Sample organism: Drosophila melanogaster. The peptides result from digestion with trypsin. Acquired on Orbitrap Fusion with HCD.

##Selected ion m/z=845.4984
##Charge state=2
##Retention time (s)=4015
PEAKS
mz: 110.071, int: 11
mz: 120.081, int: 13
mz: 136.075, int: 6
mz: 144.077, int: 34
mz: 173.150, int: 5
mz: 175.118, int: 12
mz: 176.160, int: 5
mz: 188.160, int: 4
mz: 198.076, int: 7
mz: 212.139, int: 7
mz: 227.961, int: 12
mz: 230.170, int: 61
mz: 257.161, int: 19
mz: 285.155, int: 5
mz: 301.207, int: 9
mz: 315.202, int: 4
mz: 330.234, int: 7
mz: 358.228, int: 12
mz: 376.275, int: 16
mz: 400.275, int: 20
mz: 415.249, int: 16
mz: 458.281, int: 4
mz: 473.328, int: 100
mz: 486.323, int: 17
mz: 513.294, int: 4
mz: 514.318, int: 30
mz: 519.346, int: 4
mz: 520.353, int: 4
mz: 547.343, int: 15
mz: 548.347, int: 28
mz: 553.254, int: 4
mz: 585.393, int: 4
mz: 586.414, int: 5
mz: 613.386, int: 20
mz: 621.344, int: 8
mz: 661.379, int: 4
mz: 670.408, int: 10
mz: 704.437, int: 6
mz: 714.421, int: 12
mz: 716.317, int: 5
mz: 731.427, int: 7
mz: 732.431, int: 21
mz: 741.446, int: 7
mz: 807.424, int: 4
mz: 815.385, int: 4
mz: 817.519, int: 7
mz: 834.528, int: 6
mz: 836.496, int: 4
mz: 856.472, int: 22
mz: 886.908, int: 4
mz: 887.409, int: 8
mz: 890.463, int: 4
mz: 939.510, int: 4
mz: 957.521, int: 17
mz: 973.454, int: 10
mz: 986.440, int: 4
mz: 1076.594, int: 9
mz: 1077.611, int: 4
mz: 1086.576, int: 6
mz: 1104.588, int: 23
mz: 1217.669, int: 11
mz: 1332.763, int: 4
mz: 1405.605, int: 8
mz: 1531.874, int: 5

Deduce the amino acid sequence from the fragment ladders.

The precursor sits at m/z 845.4984 with charge 2+, so the neutral mass is 1688.982 Da.

y ions: C-terminus first, starting mass water plus a proton (19.018):
y1 376.275: +357.257 = K(+229.16)
y2 473.328: +97.053 = P
y3 586.414: +113.086 = L/I
y5 834.528: +248.114 = a gap (could be F + T, in either order)
y 1077.611: +243.083 = a gap (could be D + Q, or E + N, or G + W, in either order)
y 1332.763: +255.152 = a gap (could be R + V, in either order)
Spacing between the final y ion and MH+: 357.23 = Q with the terminal +229.16

Reading from the N-terminal end, the b series starts at a proton (1.007):
b1 358.228: +357.221 = Q with the terminal +229.16
b2 415.249: +57.021 = G
b3 514.318: +99.069 = V
b4 613.386: +99.068 = V
b5 670.408: +57.022 = G
b6 741.446: +71.038 = A
b7 856.472: +115.026 = D
b8 957.521: +101.049 = T
b9 1104.588: +147.067 = F
b10 1217.669: +113.081 = L/I
Beyond the last b ion, up to the whole peptide (MH+, less water): 454.31 = a gap (could be K(+229.16) + P, in either order)

[+229.1629]-QGVVGADTFIPK[+229.1629] matches; calculated mass 1688.987 Da. Caveat: nothing in these steps tells L from I.

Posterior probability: 99%
Explained peaks:
mz,ion
120.081,imm F
230.170,whole tag
330.234,a1
358.228,b1
376.275,y1
415.249,b2
473.328,y2
486.323,a3
514.318,b3
585.393,a4
586.414,y3
613.386,b4
670.408,b5
741.446,b6
834.528,y5
836.496,prec-H2O^2
856.472,b7
939.510,b8-H2O
957.521,b8
1076.594,a9
1077.611,y8
1086.576,b9-H2O
1104.588,b9
1217.669,b10
1332.763,y11